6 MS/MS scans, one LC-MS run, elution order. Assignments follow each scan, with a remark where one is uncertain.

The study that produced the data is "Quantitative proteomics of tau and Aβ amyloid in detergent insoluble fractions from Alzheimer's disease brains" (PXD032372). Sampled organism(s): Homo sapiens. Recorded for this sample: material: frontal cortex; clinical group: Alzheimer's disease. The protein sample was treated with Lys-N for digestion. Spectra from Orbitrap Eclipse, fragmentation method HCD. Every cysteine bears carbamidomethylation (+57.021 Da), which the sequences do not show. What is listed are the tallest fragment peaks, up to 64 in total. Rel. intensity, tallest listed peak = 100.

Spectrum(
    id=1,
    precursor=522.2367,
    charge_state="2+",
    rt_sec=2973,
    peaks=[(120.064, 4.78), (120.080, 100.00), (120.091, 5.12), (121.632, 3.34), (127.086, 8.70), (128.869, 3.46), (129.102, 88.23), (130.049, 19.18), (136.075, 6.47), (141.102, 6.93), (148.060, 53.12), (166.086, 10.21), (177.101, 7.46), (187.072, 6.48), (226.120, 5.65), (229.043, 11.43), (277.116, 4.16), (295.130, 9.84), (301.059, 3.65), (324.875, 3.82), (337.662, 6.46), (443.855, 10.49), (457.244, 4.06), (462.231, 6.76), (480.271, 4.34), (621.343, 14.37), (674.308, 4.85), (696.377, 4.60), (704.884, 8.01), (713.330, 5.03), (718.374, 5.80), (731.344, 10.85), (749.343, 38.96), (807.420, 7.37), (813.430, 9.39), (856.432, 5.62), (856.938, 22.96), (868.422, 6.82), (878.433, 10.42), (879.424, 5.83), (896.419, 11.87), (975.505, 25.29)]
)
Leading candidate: KGEFETGFE, probability 0.90
PTMs: none
Theoretical neutral mass: 1042.4607 Da
Precursor neutral mass: 1042.459 Da
Order taken from the database: K1-F4, E5-G7
Ions assigned:
* 120.080 = Imm-F
* 130.049 = y1-H2O
* 148.060 = y1
* 187.072 = int GE
* 277.116 = y2-H2O
* 295.130 = y2
* 337.662 = b6-H2O(2+)
* 462.231 = b4
* 674.308 = b6-H2O
* 731.344 = b7-H2O
* 749.343 = b7
* 868.422 = a8
* 896.419 = b8

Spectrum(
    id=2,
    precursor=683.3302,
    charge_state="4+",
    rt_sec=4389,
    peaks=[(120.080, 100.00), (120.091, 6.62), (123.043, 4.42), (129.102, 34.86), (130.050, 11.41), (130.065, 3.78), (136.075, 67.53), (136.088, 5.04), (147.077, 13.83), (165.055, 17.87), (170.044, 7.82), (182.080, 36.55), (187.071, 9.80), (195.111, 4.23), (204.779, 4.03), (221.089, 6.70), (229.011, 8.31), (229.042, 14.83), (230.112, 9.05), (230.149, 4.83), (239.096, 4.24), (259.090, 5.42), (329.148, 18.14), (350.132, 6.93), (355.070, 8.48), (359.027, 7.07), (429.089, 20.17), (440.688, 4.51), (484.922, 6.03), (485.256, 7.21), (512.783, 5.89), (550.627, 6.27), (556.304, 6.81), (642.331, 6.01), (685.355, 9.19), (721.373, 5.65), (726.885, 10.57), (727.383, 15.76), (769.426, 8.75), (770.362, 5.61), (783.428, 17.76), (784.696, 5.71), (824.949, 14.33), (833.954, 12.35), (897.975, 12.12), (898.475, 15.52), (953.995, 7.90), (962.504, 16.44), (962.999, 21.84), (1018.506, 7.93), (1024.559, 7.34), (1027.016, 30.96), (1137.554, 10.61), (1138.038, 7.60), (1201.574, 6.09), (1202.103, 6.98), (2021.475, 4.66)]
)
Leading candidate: KTKPIWTRNPDDITQEEYGEFY, probability 0.90
PTMs: none
Theoretical neutral mass: 2729.2973 Da
Precursor neutral mass: 2729.292 Da
Order taken from the database: K1-T2, K3-D12, Y18-E20
Ions assigned:
* 120.080 = Imm-F
* 136.075 = Imm-Y
* 182.080 = y1
* 187.071 = int GE
* 230.112 = int TQ
* 230.149 = b2
* 259.090 = int EE
* 329.148 = y2
* 350.132 = int EYG
* 484.922 = b12(3+)
* 485.256 = b12(3+) 13C
* 556.304 = b14(3+)
* 726.885 = b12(2+)
* 727.383 = b12(2+) 13C
* 783.428 = b13(2+)
* 824.949 = b14-H2O(2+)
* 833.954 = b14(2+)
* 897.975 = b15(2+)
* 898.475 = b15(2+) 13C
* 953.995 = b16-NH3(2+)
* 962.504 = b16(2+)
* 962.999 = b16(2+) 13C
* 1018.506 = b17-NH3(2+)
* 1027.016 = b17(2+)
* 1201.574 = b20(2+)

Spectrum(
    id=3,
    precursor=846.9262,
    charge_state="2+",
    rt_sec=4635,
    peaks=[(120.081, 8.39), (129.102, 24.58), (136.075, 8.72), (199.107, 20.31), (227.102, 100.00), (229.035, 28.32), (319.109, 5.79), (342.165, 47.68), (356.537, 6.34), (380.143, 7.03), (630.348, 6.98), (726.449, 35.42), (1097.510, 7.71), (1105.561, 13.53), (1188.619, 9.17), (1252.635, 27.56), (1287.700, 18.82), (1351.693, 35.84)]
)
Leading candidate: KGINTLVTYDM[+15.9949]VPEP, probability 0.60
Precursor neutral mass: 1691.838 Da
Ions assigned:
* 136.075 = Imm-Y
* 227.102 = y2-H2O
* 342.165 = y3
* 380.143 = int TYD
* 726.449 = b7
* 1188.619 = b11-CH4SO
* 1252.635 = b11
* 1287.700 = b12-CH4SO
* 1351.693 = b12

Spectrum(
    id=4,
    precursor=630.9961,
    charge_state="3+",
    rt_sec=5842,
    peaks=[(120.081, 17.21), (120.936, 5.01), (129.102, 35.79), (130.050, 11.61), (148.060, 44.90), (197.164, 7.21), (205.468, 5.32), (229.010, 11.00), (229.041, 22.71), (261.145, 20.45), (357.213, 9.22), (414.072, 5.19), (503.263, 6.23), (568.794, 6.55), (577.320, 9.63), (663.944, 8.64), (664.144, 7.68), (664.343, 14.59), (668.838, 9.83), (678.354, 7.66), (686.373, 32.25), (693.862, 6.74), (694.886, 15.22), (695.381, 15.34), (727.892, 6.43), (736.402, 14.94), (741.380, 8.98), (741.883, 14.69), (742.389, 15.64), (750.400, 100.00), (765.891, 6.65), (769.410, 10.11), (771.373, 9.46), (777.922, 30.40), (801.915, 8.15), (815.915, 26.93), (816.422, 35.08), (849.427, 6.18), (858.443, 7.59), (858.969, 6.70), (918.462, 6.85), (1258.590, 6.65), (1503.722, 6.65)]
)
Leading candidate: KLDGNQDLIRFAQMLE, probability 0.90
PTMs: none
Theoretical neutral mass: 1889.9669 Da
Precursor neutral mass: 1889.966 Da
Order taken from the database: K1-D3, G4-D7, L8-R10, F11-A12
Ions assigned:
* 120.081 = Imm-F
* 130.050 = y1-H2O
* 148.060 = y1
* 261.145 = y2
* 357.213 = b3
* 577.320 = b10(2+)
* 686.373 = b12(2+)
* 741.883 = b13-NH3(2+)
* 742.389 = b13-NH3(2+) 13C
* 750.400 = b13(2+)
* 771.373 = b7
* 815.915 = b14(2+)
* 816.422 = b14(2+) 13C

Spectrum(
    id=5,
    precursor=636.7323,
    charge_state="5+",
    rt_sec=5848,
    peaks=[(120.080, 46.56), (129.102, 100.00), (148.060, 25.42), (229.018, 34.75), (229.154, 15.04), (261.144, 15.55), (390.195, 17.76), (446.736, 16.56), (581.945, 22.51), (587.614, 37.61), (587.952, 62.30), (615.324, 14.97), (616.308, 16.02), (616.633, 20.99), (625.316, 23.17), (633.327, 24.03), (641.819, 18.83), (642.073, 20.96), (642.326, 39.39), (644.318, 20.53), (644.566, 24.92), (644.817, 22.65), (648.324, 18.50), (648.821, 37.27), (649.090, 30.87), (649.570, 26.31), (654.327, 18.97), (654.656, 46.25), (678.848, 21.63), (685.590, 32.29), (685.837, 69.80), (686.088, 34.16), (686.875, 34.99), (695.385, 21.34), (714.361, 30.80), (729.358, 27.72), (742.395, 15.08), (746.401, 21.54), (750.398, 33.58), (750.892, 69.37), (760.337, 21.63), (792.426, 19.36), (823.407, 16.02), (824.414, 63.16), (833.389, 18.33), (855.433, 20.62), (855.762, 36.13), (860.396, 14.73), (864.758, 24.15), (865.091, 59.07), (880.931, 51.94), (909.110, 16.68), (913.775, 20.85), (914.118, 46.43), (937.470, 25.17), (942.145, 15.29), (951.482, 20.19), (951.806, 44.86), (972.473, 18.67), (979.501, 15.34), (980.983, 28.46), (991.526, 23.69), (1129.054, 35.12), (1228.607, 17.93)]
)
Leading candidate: KIIFEDDRCLAFHDISPQAPTHFLVIP, probability 0.90
PTMs: only the fixed ones
Theoretical neutral mass: 3178.6274 Da
Precursor neutral mass: 3178.625 Da
Order taken from the database: K1-D6, D7-H13, P17-Q18, P20-H22, I26-P27
Ions assigned:
* 120.080 = Imm-F
* 229.154 = y2
* 587.614 = b14(3+)
* 587.952 = b14(3+) 13C
* 625.316 = b15(3+)
* 633.327 = precursor-NH3(5+)
* 654.327 = b16(3+)
* 695.385 = int PTHFLV
* 729.358 = b18(3+)
* 746.401 = b6
* 823.407 = b13(2+)
* 864.758 = b22(3+)
* 865.091 = b22(3+) 13C
* 880.931 = b14(2+)
* 913.775 = b23(3+)
* 914.118 = b23(3+) 13C
* 937.470 = b15(2+)
* 951.482 = b24(3+)
* 972.473 = b16-NH3(2+)
* 980.983 = b16(2+)
* 1129.054 = b19(2+)

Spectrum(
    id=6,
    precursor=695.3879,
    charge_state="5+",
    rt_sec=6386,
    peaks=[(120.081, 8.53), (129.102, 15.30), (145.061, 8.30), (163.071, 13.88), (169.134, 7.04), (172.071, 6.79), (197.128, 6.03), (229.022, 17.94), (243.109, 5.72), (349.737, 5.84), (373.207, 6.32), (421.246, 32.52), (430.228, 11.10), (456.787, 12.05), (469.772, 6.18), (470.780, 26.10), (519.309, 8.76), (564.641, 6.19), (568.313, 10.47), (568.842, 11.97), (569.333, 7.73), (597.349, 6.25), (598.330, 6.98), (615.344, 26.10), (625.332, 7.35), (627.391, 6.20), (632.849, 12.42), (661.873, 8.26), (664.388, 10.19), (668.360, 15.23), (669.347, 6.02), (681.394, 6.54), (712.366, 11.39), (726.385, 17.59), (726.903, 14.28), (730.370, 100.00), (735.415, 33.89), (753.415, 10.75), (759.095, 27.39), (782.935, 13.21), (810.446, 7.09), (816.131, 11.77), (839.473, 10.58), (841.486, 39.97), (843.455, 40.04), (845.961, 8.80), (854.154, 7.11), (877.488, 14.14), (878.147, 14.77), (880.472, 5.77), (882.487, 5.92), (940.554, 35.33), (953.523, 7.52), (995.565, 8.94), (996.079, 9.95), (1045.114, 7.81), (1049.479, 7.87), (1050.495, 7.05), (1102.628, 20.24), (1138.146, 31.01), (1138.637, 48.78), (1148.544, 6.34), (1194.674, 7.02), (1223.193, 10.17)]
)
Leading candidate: KRTGAIVDVPVGEELLGRVVDALGNAIDGKGPIGS, probability 0.99
PTMs: none
Theoretical neutral mass: 3471.9049 Da
Precursor neutral mass: 3471.903 Da
Order taken from the database: K1-I6, V7-D8, E14-L15, G17-V19, N25-A26, G29-K30, P32-I33, G34-S35
Ions assigned:
* 145.061 = y2-H2O
* 163.071 = y2
* 169.134 = int VP-CO
* 172.071 = int GN
* 197.128 = int VP
* 243.109 = int GNA
* 373.207 = y4
* 421.246 = b8(2+)
* 430.228 = y5
* 470.780 = b9(2+)
* 519.309 = b10(2+)
* 568.842 = b11(2+)
* 597.349 = b12(2+)
* 615.344 = y7
* 627.391 = b6
* 661.873 = b13(2+)
* 712.366 = y8-H2O
* 730.370 = y8
* 735.415 = b21(3+)
* 759.095 = b22(3+)
* 782.935 = b15(2+)
* 839.473 = b16(2+)
* 841.486 = b8
* 843.455 = y9
* 877.488 = b26(3+)
* 878.147 = y27(3+)
* 940.554 = b9
* 953.523 = b28(3+)
* 995.565 = b19(2+)
* 1045.114 = b20(2+)
* 1102.628 = b21(2+)
* 1138.146 = b22(2+)
* 1194.674 = b23(2+)
* 1223.193 = b24(2+)